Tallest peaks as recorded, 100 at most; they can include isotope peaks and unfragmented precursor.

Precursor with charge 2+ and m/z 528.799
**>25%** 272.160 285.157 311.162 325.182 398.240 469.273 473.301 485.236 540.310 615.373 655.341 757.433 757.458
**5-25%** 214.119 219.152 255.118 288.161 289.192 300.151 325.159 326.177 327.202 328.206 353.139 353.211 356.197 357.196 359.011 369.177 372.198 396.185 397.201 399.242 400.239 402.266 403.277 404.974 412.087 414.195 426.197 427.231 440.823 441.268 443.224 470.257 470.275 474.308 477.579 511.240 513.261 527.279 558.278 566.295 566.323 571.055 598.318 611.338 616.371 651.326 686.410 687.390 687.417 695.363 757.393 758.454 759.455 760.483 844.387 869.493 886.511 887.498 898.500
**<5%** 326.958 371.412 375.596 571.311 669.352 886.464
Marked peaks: 402.266: y4, 473.301: y5 +A, 615.373: y7 +AA, 686.410: y8 +A, 757.458: y9 +A, 300.151: b2 +(+57.02)-LE, 513.261: b5 +AAA, 655.341: b7 +AA, 566.295: b6-H2O, 272.160: a2, 474.308: y5 isotope, 616.371: y7 isotope, 758.454: y9 isotope
Candidate: (+57.02)-LEAAAAALAAK
Confidence in the match: possible, 40%
Alternatives: LE(+57.02)AAAAALAAK [unlikely, 30%]
Too few site-determining ions to place the modification firmly.
Observed mass: 1055.583 Da

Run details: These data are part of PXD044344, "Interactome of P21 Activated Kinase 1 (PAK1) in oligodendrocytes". Species of origin: Rattus norvegicus. The sample: material: primary oligodendrocyte culture cells; treatment: anti-PAK1 immunoprecipitation; time: 4 days in vitro; extract: PAK1 immunoprecipitate, in-gel trypsin digest. The peptides come from proteins digested with trypsin. Spectrometer: timsTOF Pro.